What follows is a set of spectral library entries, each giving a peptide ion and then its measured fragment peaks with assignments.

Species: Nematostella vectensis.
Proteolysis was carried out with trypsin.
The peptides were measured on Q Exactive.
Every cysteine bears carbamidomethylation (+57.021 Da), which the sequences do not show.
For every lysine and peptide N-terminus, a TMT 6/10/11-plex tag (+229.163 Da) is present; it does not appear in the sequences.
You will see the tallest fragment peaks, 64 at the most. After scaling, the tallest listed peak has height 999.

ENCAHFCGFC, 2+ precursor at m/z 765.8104
* 110.071  824 (imm. H)
* 116.016  26
* 120.081  228 (imm. F)
* 133.043  121 (imm. C(cam))
* 136.075  33
* 140.047  74
* 162.022  25
* 165.102  80
* 175.118  68
* 176.159  36
* 177.102  26
* 179.048  394 (y_1)
* 181.108  34
* 218.059  140 (int. CG)
* 230.169  221 (whole tag)
* 245.644  25
* 257.139  31 (int. HF-CO)
* 274.118  109
* 285.133  57 (int. HF)
* 307.159  44
* 308.105  87 (y_2-H2O)
* 317.146  36
* 326.115  131 (y_2)
* 331.217  27 (a_1)
* 337.131  50
* 352.664  24
* 359.211  63 (b_1)
* 365.126  276 (y_3-H2O)
* 376.274  65
* 393.232  35
* 399.198  24
* 407.196  707
* 421.193  999 (b_5²⁺)
* 471.726  23
* 473.254  73 (b_2)
* 480.730  172
* 484.199  48
* 494.727  196 (b_6²⁺)
* 503.240  44
* 522.275  64
* 529.238  134
* 542.276  52
* 543.166  33 (y_4)
* 557.748  92
* 560.745  179
* 574.742  169 (b_7²⁺)
* 603.253  121 (b_8²⁺)
* 605.290  96 (a_3)
* 613.312  47
* 623.320  39
* 624.325  118
* 633.283  240 (b_3)
* 650.307  29
* 651.313  77
* 652.319  286
* 662.788  106
* 676.325  179 (a_4)
* 704.321  749 (b_4)
* 737.411  55
* 813.384  201 (a_5)
* 833.403  51
* 841.379  293 (b_5)
* 960.448  46 (a_6)
* 988.449  61 (b_6)
Confidence in the match: very high

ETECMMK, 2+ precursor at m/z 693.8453
* 100.103  24
* 101.071  24
* 110.071  72
* 112.087  33
* 120.081  30
* 133.042  37 (imm. C(cam))
* 136.075  24
* 140.047  103
* 158.135  35
* 175.118  116
* 176.159  237
* 188.159  121
* 230.169  999 (whole tag)
* 248.180  64
* 312.064  38
* 331.217  186 (a_1)
* 350.186  30
* 359.212  312 (b_1)
* 376.274  375 (y_1)
* 416.232  26
* 428.260  51
* 457.711  39
* 460.258  107 (b_2)
* 473.326  37
* 507.315  167 (y_2)
* 528.333  34
* 530.349  33
* 561.306  35 (a_3)
* 573.306  32
* 589.301  198 (b_3)
* 634.350  23
* 638.355  98 (y_3)
* 638.828  33
* 641.255  29
* 658.321  40
* 659.388  32
* 671.831  62
* 672.040  42
* 672.376  213
* 672.710  109
* 680.363  85
* 684.838  69 (p-H2O²⁺)
* 688.365  31
* 691.372  25
* 697.364  32
* 721.335  75 (a_4)
* 749.329  197 (b_4)
* 789.364  33
* 798.383  174 (y_4)
* 826.423  73
* 852.376  55 (a_5)
* 861.943  45
* 870.348  24
* 880.370  201 (b_5)
* 927.423  100 (y_5)
* 952.981  27
* 1011.410  144 (b_6)
* 1028.474  223 (y_6)
* 1029.422  103
* 1072.418  29
* 1157.516  143
* 1210.540  42
* 1211.527  128
* 1228.552  767
Confidence in the match: very high